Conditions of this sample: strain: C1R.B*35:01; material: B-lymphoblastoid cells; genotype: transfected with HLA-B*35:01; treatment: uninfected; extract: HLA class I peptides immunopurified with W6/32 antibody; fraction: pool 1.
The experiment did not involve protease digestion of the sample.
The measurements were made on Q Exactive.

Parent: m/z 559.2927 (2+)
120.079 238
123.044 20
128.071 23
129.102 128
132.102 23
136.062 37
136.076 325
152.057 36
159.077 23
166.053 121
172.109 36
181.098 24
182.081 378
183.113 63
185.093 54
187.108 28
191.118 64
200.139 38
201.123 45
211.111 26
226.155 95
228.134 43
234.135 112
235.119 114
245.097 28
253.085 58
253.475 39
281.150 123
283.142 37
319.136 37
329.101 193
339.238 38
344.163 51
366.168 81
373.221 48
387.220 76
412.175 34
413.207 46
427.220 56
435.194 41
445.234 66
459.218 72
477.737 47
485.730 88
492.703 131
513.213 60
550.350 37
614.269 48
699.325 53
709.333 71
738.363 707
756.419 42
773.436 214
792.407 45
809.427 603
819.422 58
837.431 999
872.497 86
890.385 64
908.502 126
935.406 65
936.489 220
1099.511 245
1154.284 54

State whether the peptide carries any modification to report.
Yes, record oxidation on M5.

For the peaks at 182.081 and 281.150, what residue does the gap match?
The interval measures 99.069 and matches valine (V), residue mass 99.068.

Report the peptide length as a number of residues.
The peptide is 9 residues long.

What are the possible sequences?
KPHLM(ox)DVVY
Reliability: almost certain

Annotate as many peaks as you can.
y1+ (182.08), y2+ (281.15), b2+ (226.16), b6+ (738.36), b7+ (837.43), b7-CH4SO+ (773.44), b7-H2O+ (819.42), b8-CH4SO+ (872.50), internal HLM(ox)D (513.21), internal PHLM(ox)DV (709.33), immonium Y (136.08)

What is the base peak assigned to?
The peak at m/z 837.431 comes from b7+, that is, the first 7 residues (KPHLMDV), charge 1+.

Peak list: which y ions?
y1 and y2.

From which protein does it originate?
Exosome RNA helicase MTR4 (MTREX, P42285), residues 963 to 971.